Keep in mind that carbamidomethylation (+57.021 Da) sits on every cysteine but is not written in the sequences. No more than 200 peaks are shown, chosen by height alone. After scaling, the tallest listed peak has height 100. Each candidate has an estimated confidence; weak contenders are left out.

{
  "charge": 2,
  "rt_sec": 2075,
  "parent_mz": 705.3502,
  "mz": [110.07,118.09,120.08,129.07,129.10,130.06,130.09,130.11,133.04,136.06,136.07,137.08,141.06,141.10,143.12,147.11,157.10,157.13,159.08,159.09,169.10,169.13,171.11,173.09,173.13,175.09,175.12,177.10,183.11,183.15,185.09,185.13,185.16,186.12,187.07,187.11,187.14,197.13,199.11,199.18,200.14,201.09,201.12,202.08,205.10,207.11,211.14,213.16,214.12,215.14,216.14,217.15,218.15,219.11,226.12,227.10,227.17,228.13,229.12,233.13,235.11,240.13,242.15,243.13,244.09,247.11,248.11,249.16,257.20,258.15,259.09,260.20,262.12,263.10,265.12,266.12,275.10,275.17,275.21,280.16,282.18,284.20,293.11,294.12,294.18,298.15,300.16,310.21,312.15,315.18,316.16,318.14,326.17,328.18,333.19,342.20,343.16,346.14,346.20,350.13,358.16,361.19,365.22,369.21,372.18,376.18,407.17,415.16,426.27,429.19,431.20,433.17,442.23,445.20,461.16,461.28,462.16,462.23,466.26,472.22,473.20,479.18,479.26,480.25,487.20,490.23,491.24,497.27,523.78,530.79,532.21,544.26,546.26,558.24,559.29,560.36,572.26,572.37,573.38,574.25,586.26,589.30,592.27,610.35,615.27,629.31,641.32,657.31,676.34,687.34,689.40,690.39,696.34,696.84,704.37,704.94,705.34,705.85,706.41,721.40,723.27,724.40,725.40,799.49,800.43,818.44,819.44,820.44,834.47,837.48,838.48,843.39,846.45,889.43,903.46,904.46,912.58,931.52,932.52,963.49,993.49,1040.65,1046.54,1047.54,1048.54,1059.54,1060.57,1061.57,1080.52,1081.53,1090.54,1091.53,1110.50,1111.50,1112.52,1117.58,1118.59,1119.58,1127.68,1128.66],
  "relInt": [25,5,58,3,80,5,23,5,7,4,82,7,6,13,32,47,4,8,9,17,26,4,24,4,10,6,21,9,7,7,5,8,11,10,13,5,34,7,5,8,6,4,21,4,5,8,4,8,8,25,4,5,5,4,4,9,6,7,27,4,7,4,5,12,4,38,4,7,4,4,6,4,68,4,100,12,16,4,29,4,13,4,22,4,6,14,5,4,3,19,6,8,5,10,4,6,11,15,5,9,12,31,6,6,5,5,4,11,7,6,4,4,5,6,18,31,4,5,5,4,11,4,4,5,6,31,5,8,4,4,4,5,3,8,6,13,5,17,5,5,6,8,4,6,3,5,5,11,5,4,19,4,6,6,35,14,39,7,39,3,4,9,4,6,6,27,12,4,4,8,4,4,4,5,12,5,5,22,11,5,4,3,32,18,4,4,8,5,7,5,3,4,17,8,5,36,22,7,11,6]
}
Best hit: EYADLEEVWKK
Est. probability: 99%
Molecular formula: C65H96N14O21; Error: -1.1 ppm; Matched intensity: 37%; Bond coverage: 9 of 10; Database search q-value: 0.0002; Neutral mass: 1408.686 Da
Identified fragments: 129.10 y1-H2O+ | 130.09 y1-NH3+ | 130.11 y1-H2O+ isotope | 136.07 imm Y | 137.08 imm Y isotope | 147.11 y1+ | 159.09 imm W | 257.20 y2-H2O+ | 265.12 a2+ | 266.12 a2+ isotope | 275.10 b2-H2O+ | 275.21 y2+ | 293.11 b2+ | 294.12 b2+ isotope | 346.14 b3-H2O+ | 350.13 int. YAD | 358.16 int. DLE | 372.18 int. LEE | 461.16 b4-H2O+ | 461.28 y3+ | 466.26 y7++ | 479.18 b4+ | 487.20 int. DLEE | 523.78 y8++ | 559.29 y9++ | 560.36 y4+ | 574.25 b5-H2O+ | 689.40 y5+ | 696.34 parent-H2O++ | 696.84 parent-H2O++ isotope | 705.34 parent++ | 800.43 y6-H2O+ | 818.44 y6+ | 819.44 y6+ isotope | 820.44 y6+ 2nd isotope | 931.52 y7+ | 1046.54 y8+ | 1047.54 y8+ isotope | 1117.58 y9+ | 1118.59 y9+ isotope

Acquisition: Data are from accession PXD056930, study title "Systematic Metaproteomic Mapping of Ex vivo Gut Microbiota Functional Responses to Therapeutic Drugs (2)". Digest: trypsin. Spectra from Orbitrap Exploris 480, fragmentation method HCD.